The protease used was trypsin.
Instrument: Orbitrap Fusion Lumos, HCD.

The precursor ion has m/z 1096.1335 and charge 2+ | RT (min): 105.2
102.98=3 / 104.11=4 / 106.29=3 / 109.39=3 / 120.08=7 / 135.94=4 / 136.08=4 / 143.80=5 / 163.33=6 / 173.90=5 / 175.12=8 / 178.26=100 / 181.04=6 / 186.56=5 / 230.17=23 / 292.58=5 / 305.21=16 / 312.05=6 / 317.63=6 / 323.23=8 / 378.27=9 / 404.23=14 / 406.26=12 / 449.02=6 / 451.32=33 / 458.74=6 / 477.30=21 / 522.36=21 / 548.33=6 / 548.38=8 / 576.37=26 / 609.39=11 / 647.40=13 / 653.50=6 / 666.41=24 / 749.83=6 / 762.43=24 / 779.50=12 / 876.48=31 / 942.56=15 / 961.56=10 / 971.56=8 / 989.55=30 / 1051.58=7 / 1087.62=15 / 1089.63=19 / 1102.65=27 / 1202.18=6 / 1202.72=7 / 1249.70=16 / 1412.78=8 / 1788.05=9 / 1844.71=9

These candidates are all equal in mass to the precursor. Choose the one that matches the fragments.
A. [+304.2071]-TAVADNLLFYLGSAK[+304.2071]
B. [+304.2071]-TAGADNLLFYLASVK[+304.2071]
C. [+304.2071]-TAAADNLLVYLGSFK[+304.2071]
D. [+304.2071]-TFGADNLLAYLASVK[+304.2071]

A ([+304.2071]-TAVADNLLFYLGSAK[+304.2071]). How many b and y ions does each candidate match? 18 for A, 3 for B, 4 for C and 2 for D.

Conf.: 0.99
Matched peaks: {"y1": 451.32, "b6": 876.48, "b7": 989.55, "b8": 1102.65, "b3": 576.37, "y4": 666.41, "b5": 762.43, "b2": 477.30, "y2": 522.36, "y7": 1089.63, "intact tag": 305.21, "b9": 1249.70, "y6": 942.56, "p-17^2": 1087.62, "b4": 647.40, "y5": 779.50, "b1": 406.26, "y3": 609.39, "a7": 961.56, "a1": 378.27, "b7-18": 971.56, "b10": 1412.78, "a3": 548.38, "imm(F)": 120.08, "y8": 1202.72, "imm(Y)": 136.08}